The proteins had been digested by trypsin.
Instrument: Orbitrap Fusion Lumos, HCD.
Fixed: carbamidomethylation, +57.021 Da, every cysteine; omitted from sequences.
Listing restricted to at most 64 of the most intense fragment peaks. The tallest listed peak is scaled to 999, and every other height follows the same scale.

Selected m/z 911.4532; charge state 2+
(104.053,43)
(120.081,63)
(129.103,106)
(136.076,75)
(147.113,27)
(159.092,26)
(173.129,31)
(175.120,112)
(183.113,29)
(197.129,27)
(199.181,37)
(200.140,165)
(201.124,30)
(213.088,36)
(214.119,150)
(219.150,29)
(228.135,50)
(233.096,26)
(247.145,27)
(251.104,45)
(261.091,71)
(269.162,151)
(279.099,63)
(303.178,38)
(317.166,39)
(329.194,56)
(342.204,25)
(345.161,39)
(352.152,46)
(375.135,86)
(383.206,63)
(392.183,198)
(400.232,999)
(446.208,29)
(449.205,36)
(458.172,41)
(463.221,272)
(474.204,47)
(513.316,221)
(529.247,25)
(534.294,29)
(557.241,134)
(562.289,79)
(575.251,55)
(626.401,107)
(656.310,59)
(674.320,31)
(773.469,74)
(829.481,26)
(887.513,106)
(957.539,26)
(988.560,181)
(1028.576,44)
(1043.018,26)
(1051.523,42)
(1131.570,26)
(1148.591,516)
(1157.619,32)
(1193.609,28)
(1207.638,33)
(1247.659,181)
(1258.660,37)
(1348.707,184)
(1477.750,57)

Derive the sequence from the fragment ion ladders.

The precursor at m/z 911.4532 with charge 2+ has a neutral mass of 1820.892 Da.

y ions: C-terminus first, starting mass water plus a proton (19.018):
y1 175.120: +156.102 = R
y(n) 303.178: +128.058 = maybe Q, or A + G; order not shown
y(n) 400.232: +97.054 = P
y(n) 513.316: +113.084 = L/I
y(n) 626.401: +113.085 = L/I
y(n) 773.469: +147.068 = F
y(n) 887.513: +114.044 = N
y(n) 988.560: +101.047 = T
y(n) 1148.591: +160.031 = C(+57.02)
y(n) 1247.659: +99.068 = V
y(n) 1348.707: +101.048 = T
y(n) 1477.750: +129.043 = E
Between the last y ion and the whole peptide (MH+): 344.15 = a stretch of undetermined residues

The b-ion series, read from the N-terminus, with a start of 1.007 (one proton):
b(n) 214.119: +213.112 = maybe G + R, or N + V; order not shown
b(n) 345.161: +131.042 = M
b(n) 474.204: +129.043 = E
b(n) 575.251: +101.047 = T
b(n) 674.320: +99.069 = V

So far the sequence reads {213.112}METVCTNFLLP{128.058}R, with masses in place of the unread parts. L stands for leucine or isoleucine, which have the same mass.

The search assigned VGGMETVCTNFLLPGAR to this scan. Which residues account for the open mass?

VGG accounts for the 213.112 gap (calc. 213.111).
GA accounts for the 128.058 gap (calc. 128.059).
Whole peptide: calculated 1820.891 Da, measured 1820.892.

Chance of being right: 99%
Peak labels: 400.232: y4, 1148.591: y10, 513.316: y5, 1348.707: y12, 988.560: y9, 1247.659: y11, 214.119: b3, 557.241: b6-H2O, 175.120: y1, 626.401: y6, 887.513: y8, 129.103: a2, 375.135: internal GGME, 773.469: y7, 261.091: internal ME, 120.081: imm F, 383.206: y4-NH3, 656.310: b7-H2O, 1477.750: y13, 575.251: b6, 474.204: b5, 104.053: imm M, 317.166: a4, 345.161: b4, 303.178: y3, 674.320: b7, 173.129: internal TV-CO, 201.124: internal TV, 446.208: a5, 183.113: internal TV-H2O, 233.096: internal ME-CO, 1131.570: y10-NH3